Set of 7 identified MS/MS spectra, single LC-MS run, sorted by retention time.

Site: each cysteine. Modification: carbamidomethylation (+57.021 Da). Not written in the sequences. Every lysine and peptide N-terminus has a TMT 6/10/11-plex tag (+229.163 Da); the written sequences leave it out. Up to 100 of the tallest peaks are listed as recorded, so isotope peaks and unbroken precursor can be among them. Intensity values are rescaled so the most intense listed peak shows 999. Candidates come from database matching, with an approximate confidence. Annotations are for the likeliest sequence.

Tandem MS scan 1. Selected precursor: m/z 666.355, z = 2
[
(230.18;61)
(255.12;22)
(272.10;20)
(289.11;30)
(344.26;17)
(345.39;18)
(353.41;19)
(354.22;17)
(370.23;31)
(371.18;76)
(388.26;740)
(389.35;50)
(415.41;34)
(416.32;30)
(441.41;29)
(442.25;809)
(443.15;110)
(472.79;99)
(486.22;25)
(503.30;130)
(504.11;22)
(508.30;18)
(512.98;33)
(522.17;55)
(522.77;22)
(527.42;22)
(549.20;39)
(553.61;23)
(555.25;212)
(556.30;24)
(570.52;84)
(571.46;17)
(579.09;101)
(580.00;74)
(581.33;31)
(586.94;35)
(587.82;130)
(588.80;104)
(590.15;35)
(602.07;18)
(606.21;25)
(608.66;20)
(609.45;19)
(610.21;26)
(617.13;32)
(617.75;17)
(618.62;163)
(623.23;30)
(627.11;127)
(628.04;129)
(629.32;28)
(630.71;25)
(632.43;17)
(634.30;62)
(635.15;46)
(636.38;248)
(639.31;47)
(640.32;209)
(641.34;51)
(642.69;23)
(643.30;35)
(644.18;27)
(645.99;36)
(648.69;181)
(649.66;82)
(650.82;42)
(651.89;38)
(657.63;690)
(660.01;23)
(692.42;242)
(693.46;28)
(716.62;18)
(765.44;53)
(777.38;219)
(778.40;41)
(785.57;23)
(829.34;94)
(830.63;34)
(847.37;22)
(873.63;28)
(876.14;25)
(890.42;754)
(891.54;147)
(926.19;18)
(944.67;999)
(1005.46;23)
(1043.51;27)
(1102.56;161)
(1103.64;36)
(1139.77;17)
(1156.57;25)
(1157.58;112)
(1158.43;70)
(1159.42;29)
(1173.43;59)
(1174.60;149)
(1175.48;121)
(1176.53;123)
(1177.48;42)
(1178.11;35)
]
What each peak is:
- y2, 289.11
- y3-H2O, 370.23
- y3-NH3, 371.18
- y3, 388.26
- b2, 442.25
- b2 13C, 443.15
- b6 2+, 472.79
- y4-NH3, 486.22
- y4, 503.30
- y4 13C, 504.11
- a3, 527.42
- b3, 555.25
- b3 13C, 556.30
- y5, 640.32
- y5 13C, 641.34
- precursor-H2O 2+, 657.63
- b4, 692.42
- b4 13C, 693.46
- y6, 777.38
- y6 13C, 778.40
- b5, 829.34
- y7, 890.42
- y7 13C, 891.54
- b6, 944.67
- y8, 1005.46
- b7, 1043.51
- b8, 1157.58
- b8 13C, 1158.43
Proposed peptides:
#1 PDLHHDVNR | 0.99
Formula: C54[13C]4H91N18[15N]O17
Explained intensity: 62%
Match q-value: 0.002

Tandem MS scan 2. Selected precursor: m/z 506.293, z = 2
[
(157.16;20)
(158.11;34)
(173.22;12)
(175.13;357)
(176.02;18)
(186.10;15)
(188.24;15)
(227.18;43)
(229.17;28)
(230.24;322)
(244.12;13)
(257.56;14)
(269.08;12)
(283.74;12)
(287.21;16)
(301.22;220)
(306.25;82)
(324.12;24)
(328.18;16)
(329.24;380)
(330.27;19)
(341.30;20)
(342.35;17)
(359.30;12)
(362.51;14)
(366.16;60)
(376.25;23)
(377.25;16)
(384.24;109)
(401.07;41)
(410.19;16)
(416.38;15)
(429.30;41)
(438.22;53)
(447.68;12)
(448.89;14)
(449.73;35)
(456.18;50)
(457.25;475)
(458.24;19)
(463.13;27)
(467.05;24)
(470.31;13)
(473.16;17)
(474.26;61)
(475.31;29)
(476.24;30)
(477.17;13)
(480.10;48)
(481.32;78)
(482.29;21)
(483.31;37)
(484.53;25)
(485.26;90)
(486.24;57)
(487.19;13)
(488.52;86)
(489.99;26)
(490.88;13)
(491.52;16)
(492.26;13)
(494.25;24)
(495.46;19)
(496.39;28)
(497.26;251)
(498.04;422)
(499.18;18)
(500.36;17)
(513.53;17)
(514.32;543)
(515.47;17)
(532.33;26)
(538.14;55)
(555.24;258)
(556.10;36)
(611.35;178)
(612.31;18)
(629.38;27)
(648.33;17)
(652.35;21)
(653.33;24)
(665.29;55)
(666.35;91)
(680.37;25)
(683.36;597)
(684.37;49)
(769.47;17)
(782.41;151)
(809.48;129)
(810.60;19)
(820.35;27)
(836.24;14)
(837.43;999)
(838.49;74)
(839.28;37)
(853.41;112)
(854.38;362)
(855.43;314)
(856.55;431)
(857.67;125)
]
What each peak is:
- y1-H2O, 157.16
- y1-NH3, 158.11
- y1, 175.13
- a1, 301.22
- b1, 329.24
- y3-NH3, 384.24
- y3, 401.07
- a2, 429.30
- b2, 457.25
- b2 13C, 458.24
- b3-H2O, 496.39
- b3, 514.32
- b3 13C, 515.47
- y5, 555.24
- y5 13C, 556.10
- b4, 611.35
- b4 13C, 612.31
- y6-H2O, 665.29
- y6-NH3, 666.35
- a5, 680.37
- y6, 683.36
- y6 13C, 684.37
- a6, 809.48
- b6-NH3, 820.35
- b6, 837.43
- b6 13C, 838.49
Proposed peptides:
#1 VQGPPER | 0.98
Formula: C41[13C]4H75N12[15N]O13
Explained intensity: 53%
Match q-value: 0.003

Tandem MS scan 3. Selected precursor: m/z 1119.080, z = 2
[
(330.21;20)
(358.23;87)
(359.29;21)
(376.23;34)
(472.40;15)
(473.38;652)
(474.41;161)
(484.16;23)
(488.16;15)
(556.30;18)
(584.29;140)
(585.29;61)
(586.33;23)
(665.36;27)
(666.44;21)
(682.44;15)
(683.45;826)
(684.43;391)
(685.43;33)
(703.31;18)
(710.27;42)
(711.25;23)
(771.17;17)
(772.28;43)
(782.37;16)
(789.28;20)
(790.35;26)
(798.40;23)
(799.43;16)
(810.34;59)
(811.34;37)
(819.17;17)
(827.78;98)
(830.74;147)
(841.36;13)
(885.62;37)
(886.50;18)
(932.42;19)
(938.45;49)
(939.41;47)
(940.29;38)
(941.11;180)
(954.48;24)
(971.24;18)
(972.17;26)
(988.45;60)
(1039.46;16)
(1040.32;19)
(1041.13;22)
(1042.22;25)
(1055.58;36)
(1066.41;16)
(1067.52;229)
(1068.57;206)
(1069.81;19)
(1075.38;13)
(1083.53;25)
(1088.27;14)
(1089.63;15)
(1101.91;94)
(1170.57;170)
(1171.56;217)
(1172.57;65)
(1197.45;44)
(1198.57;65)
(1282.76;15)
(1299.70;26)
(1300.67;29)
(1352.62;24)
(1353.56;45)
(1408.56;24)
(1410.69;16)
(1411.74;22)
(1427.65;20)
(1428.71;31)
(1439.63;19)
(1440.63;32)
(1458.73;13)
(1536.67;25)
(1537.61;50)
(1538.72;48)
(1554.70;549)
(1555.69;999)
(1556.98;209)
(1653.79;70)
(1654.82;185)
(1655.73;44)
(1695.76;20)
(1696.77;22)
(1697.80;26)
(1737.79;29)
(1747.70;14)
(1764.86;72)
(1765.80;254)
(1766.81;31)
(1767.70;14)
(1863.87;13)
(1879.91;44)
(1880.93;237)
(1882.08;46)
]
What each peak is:
- a1, 330.21
- b1, 358.23
- y1, 376.23
- y2, 473.38
- y2 13C, 474.41
- a3, 556.30
- b3, 584.29
- b3 13C, 585.29
- y4-H2O, 665.36
- y4, 683.45
- y4 13C, 684.43
- y5, 798.40
- b5, 810.34
- b5 13C, 811.34
- y13 2+, 827.78
- y6, 885.62
- y6 13C, 886.50
- b6, 938.45
- y8-H2O, 1055.58
- b7, 1067.52
- y9, 1170.57
- y10, 1299.70
- b10, 1352.62
- a11, 1411.74
- y11, 1427.65
- b11, 1439.63
- b12-H2O, 1536.67
- b12-NH3, 1537.61
- b12, 1554.70
- y13, 1653.79
- y14-NH3, 1765.80
- y14-NH3 13C, 1766.81
- y15, 1879.91
Proposed peptides:
#1 QPEPEQEPGMSDPLPK | 0.99
Formula: C92[13C]8H159N21[15N]2O32S
Explained intensity: 52%
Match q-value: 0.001

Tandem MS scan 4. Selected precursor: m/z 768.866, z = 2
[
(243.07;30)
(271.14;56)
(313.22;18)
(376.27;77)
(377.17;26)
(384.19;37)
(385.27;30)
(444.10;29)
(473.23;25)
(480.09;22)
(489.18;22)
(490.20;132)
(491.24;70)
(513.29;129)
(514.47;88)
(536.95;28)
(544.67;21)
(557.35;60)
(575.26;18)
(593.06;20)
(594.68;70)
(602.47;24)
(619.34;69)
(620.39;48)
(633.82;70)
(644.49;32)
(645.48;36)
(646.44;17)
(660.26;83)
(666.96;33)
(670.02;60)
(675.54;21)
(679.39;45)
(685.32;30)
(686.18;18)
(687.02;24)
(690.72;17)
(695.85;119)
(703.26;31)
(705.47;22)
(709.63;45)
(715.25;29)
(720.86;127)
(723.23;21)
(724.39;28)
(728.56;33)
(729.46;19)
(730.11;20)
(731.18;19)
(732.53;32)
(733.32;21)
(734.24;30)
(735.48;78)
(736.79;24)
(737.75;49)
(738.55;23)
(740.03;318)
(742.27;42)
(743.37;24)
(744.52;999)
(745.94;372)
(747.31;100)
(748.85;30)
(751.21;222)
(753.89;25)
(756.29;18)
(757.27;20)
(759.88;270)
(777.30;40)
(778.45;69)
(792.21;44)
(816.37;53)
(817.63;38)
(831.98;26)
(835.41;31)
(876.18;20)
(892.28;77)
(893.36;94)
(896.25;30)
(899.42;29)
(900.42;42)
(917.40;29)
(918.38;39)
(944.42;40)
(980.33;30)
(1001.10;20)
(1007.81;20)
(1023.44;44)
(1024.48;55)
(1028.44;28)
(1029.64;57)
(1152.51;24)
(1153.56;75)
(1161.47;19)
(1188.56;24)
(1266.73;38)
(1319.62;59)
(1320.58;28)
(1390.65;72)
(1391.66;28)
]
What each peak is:
- b3, 557.35
- y6-H2O, 703.26
- precursor-H2O 2+, 759.88
- b6, 816.37
- b7, 944.42
- y9, 980.33
- b9, 1188.56
- b10, 1319.62
- b10 13C, 1320.58
- b11, 1390.65
- b11 13C, 1391.66
Proposed peptides:
#1 DVLGMAQDEMAQ | 0.90
Formula: C60[13C]4H106N15[15N]O23S2
Explained intensity: 11%
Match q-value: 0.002

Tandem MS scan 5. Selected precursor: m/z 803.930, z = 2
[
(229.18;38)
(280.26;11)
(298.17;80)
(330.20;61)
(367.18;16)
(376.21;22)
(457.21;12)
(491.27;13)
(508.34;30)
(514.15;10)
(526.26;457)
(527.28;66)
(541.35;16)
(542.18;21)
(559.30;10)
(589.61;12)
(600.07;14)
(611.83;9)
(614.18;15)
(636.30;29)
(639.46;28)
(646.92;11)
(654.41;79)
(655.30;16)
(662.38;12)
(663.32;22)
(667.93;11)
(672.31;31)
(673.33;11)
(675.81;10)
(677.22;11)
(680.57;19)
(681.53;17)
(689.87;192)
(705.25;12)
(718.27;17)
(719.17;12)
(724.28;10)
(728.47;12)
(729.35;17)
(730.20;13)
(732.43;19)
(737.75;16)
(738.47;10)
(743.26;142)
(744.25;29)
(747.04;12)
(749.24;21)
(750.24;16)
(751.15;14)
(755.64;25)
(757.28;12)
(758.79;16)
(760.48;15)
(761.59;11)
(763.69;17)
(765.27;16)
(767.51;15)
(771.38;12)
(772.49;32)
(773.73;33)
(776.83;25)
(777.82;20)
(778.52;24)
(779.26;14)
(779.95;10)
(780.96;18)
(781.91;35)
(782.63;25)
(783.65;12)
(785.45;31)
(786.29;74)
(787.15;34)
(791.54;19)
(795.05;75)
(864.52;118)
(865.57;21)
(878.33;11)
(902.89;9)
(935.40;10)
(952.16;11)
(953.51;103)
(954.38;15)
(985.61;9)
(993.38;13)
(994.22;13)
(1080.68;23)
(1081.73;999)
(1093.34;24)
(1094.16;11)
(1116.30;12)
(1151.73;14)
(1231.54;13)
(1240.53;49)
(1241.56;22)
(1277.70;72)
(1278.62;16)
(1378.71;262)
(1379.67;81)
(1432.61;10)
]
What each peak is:
- y2, 229.18
- y3, 330.20
- y5-H2O, 508.34
- y5, 526.26
- y5 13C, 527.28
- y6-H2O, 636.30
- y6, 654.41
- y6 13C, 655.30
- b4, 672.31
- b4 13C, 673.33
- b5, 743.26
- b5 13C, 744.25
- precursor-H2O 2+, 795.05
- y8, 864.52
- y8 13C, 865.57
- b7, 953.51
- b7 13C, 954.38
- b8, 1081.73
- b10, 1277.70
- b10 13C, 1278.62
- b11, 1378.71
- b11 13C, 1379.67
Proposed peptides:
#1 DDPDAPLQPVTPL | 0.99
Formula: C69[13C]4H116N15[15N]O24
Explained intensity: 63%
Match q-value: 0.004

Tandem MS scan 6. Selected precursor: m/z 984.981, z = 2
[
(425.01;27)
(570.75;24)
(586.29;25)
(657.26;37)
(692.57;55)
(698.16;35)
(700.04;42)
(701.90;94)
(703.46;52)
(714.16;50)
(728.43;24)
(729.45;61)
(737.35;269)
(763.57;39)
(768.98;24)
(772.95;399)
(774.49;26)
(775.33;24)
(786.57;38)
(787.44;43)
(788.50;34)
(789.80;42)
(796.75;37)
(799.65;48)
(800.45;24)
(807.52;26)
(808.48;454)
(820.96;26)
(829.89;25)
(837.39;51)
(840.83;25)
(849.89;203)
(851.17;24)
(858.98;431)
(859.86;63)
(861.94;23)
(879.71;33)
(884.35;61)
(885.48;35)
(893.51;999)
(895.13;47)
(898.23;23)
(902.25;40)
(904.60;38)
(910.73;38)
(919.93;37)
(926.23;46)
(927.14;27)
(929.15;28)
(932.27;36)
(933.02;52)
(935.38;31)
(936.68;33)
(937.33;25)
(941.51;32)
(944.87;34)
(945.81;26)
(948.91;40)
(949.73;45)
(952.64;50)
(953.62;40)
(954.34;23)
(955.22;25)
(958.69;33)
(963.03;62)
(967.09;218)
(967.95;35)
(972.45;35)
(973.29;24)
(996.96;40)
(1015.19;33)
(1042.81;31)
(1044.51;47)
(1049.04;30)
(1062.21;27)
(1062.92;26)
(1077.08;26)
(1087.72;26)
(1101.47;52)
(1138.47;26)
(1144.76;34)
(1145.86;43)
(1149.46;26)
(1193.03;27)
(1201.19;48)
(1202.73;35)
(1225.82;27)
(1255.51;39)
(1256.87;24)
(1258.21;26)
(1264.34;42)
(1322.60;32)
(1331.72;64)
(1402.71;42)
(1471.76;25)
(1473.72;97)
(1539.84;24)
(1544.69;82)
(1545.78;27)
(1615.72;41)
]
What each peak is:
- b5, 729.45
- b8, 1044.51
- b9, 1101.47
- b10, 1202.73
- b11, 1331.72
- b12, 1402.71
- b13, 1473.72
- b14, 1544.69
- b14 13C, 1545.78
- b15, 1615.72
Proposed peptides:
#1 ATLDVDEAGTEAAAATSF | 0.90
Formula: C81[13C]4H134N19[15N]O33
Explained intensity: 9%
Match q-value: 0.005

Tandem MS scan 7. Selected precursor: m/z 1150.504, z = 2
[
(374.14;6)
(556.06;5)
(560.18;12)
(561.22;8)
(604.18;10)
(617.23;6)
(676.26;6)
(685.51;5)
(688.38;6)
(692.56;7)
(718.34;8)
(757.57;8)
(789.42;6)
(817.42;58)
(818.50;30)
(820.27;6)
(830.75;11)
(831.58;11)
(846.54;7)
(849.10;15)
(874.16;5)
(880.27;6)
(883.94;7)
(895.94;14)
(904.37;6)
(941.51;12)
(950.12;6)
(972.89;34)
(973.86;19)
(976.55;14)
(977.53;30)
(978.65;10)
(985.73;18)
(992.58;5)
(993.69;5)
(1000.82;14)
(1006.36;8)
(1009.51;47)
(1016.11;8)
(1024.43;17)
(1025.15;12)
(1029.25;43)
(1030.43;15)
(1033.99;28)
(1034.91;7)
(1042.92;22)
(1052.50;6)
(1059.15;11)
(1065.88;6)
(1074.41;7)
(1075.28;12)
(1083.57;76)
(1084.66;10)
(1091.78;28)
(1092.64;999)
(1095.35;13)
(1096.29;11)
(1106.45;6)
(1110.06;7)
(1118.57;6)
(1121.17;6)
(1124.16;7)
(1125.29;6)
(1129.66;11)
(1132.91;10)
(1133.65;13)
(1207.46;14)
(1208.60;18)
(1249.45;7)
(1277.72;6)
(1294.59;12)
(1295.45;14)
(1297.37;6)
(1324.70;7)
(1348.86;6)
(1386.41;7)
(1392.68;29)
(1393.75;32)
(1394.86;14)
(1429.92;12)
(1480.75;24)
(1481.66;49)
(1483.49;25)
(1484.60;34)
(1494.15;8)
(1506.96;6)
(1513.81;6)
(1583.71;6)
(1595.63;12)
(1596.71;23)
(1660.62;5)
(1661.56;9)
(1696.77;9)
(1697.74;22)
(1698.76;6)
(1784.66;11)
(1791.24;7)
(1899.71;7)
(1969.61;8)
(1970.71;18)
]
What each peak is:
- b6, 817.42
- b6 13C, 818.50
- b7, 977.53
- b7 13C, 978.65
- b8, 1092.64
- b11, 1480.75
- y13, 1483.49
Proposed peptides:
#1 GSWGTVCDDSWDTSDANVV | 0.90
Formula: C94[13C]4H143N24[15N]O37S
Explained intensity: 50%
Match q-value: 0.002

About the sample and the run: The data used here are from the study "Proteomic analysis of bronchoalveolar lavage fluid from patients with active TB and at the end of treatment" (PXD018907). The sample was taken from Homo sapiens. Exploratory study of the host proteome in bronchoalveolar lavage fluid supernatant from tuberculosis patients, comparing active pretreatment TB cases with clinically cured patients at the end of standard 6-month therapy (one of whom later relapsed). All ten patient samples were multiplexed in a single TMT 10-plex set and fractionated into 10 fractions before LC-MS. The sample: material: bronchoalveolar lavage fluid supernatant; mixed groups: active TB pretreatment and end of treatment in one TMT set; extract: albumin and IgG depleted, C18 StageTip fractionated peptides; fraction: fraction 2. For digestion, trypsin was used. The instrument was Orbitrap Fusion Lumos, and the fragmentation method was CID. MS2 resolution: low (0.5 m/z tolerance).